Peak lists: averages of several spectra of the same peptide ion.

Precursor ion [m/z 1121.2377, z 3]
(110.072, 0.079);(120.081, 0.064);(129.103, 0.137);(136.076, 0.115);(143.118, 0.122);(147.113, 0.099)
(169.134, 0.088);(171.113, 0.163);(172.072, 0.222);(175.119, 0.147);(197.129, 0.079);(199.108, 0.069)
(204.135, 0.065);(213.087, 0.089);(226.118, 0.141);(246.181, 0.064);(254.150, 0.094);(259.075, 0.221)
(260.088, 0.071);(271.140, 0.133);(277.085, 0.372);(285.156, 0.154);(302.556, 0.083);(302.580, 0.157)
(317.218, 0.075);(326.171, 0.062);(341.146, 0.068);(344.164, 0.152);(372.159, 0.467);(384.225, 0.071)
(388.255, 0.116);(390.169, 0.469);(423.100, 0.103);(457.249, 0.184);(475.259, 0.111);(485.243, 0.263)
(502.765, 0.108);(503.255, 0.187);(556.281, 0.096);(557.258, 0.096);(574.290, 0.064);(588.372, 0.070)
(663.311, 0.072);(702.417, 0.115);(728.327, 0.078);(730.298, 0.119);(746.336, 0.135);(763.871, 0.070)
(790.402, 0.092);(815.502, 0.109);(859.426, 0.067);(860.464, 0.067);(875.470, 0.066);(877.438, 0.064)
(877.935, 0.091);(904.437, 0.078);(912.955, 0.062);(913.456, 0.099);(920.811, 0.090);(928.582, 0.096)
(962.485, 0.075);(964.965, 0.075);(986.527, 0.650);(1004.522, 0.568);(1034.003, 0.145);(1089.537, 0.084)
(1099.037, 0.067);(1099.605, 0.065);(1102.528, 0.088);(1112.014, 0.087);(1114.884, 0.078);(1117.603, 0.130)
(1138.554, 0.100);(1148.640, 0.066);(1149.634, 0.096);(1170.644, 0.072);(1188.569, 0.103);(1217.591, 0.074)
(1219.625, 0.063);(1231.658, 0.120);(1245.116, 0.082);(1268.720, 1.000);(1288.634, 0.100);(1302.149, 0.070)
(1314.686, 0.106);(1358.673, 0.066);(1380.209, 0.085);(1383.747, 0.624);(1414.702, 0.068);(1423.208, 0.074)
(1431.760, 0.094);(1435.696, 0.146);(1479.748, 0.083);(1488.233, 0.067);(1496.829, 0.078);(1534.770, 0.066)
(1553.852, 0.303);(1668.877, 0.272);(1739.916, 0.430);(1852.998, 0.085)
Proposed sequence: TYEEQLQSSGLEPAAINVSLNLPPDLYLMR (toss-up)
Peak identities:
y8-H2O: 986.527
y8: 1004.522
y15-H2O: 1739.916
y1: 175.119
b6-H2O: 746.336
y9: 1117.603
y10: 1231.658
Imm-Y: 136.076
y8²⁺: 502.765
y12: 1431.760
y21²⁺: 1148.640
y9-H2O: 1099.605

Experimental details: The material is from Escherichia coli. The technique used to fragment the peptides was HCD.